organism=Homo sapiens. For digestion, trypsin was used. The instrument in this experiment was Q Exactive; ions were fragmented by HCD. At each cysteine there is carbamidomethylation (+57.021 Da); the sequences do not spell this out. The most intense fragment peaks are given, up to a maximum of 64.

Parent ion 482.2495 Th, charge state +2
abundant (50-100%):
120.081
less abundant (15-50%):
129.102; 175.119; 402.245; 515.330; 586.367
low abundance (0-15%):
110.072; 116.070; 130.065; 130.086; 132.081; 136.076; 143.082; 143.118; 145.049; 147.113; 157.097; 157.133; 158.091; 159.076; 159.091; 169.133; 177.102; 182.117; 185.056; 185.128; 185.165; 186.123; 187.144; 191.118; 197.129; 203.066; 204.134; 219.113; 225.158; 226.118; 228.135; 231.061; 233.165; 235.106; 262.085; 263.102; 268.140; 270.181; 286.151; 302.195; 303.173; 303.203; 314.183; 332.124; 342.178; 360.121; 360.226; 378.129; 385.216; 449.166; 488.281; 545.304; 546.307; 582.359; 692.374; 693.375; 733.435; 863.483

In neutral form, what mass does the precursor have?
A neutral mass of 962.484 Da follows from (m/z − 1.00728) × 2.

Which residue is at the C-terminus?
Arginine, i.e. R.

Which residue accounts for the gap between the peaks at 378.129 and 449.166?
The step is 71.037; alanine (A) has residue mass 71.037 and matches it.

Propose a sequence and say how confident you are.
DDFALVQR
Confidence: 0.99

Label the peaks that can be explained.
120.081 is imm. F, 157.133 is int AL-CO, 158.091 is y(1)-NH3, 175.119 is y(1), 185.128 is int AL, 191.118 is int FA-CO, 203.066 is a(2), 219.113 is int FA, 228.135 is int VQ, 231.061 is b(2), 235.106 is int DF-CO, 263.102 is int DF, 286.151 is y(2)-NH3, 360.121 is b(3)-H2O, 378.129 is b(3), 385.216 is y(3)-NH3, 402.245 is y(3), 449.166 is b(4), 515.330 is y(4), 586.367 is y(5), 733.435 is y(6)

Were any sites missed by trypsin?
Zero.

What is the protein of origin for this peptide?
Coiled-coil and C2 domain-containing protein 1A (CC2D1A, Q6P1N0), residues 556 to 563.

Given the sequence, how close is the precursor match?
The m/z calculates to 482.2483, so the error is +2.4 ppm.

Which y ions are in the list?
y1, y3, y4, y5 and y6.